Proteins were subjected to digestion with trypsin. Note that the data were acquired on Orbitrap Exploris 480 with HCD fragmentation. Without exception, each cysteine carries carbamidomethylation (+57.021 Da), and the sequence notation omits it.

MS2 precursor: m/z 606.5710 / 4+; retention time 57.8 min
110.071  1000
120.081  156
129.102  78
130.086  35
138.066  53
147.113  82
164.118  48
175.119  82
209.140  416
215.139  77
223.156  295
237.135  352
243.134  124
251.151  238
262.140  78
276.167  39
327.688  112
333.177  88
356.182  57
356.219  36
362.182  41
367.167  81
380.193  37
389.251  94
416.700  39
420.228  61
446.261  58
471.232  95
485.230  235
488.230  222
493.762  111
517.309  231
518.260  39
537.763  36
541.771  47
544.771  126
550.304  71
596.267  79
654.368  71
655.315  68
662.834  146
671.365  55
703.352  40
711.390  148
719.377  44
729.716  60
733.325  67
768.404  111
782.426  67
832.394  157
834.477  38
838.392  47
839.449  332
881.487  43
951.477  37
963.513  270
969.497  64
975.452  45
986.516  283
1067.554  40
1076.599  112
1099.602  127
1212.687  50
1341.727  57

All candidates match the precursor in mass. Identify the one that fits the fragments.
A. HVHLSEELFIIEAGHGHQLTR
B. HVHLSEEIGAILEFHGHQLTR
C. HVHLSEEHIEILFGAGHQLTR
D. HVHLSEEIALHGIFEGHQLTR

Option: C; peptide: HVHLSEEHIEILFGAGHQLTR. Matched b and y ion counts: 12 for A, 12 for B, 26 for C and 12 for D.

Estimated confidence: 99%
Explained peaks:
110.071,H immonium
120.081,F immonium
175.119,y1
209.140,a2
215.139,int. LT
237.135,b2
243.134,int. IE
276.167,y2
327.688,y5 2+
356.182,b3-H2O
356.219,int. IEI
389.251,y3
416.700,b7 2+
420.228,y8 2+
485.230,b8 2+
493.762,y9 2+
517.309,y4
541.771,b9 2+
550.304,y10 2+
654.368,y5
662.834,b11 2+
671.365,y12 2+
703.352,b6
711.390,y6
719.377,b12 2+
729.716,y19 3+
782.426,y7
832.394,b7
839.449,y8
969.497,y9-NH3
986.516,y9
1099.602,y10
1212.687,y11
1341.727,y12
Probably mixed in: HIEFQILADK, 2+, precursor 607.34. Ions: y1 147.113, b2 251.151, y2 262.140, y3 333.177, b3 380.193, y4 446.261, b5 655.315, b6 768.404, y7 834.477, b7 881.487, y8 963.513, b9 1067.554, y9 1076.599